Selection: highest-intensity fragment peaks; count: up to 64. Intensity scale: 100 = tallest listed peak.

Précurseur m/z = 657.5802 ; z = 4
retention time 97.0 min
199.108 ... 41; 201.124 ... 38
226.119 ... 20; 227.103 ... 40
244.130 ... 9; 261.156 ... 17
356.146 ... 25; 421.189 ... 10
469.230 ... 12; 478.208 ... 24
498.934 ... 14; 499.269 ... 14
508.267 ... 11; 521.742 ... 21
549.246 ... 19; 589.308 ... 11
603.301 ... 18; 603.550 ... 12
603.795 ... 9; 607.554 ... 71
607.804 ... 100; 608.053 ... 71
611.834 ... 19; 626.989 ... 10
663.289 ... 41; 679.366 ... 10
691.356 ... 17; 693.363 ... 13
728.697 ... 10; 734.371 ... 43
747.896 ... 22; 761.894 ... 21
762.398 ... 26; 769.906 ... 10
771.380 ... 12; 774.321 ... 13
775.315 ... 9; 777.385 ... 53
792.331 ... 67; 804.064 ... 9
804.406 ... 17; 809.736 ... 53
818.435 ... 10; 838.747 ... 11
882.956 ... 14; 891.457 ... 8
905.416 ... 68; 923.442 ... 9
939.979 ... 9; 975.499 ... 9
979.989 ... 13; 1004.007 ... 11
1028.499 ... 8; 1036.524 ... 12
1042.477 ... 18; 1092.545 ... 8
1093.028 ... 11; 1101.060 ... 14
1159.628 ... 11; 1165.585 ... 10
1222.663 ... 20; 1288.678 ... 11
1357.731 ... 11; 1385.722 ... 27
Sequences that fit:
  LSPEELLLRWANYHLENAGC[+57.0215]NK, 99%
Modifications: carbamidomethylation on C20
Explained intensity: 67%
From protein: Plastin-2 (LCP1, P13796)
Organism: Homo sapiens
Measured neutral mass: 2626.292 Da
Explained peaks:
ion	m/z
internal PE-28	199.108
b2	201.124
internal PE	227.103
y2-17	244.130
y2	261.156
internal PEE	356.146
y3	421.189
internal PEEL	469.230
y4	478.208
y9^2+	521.742
y5	549.246
y20^4+	607.554
y20^4+ M+1	607.804
y20^4+ M+2	608.053
y6	663.289
y17^3+	691.356
y18^3+	734.371
y7-18	774.321
y19^3+	777.385
y7	792.331
y20^3+	809.736
y21^3+	838.747
y8	905.416
y15^2+	923.442
y16^2+	979.989
y17^2+	1036.524
y9	1042.477
y18-17^2+	1092.545
y18^2+	1101.060

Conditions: The origin of the sample is Homo sapiens. Recorded for this sample: time: 7 h; method: label-free. Digestion enzyme: trypsin. Which fragmentation method? HCD.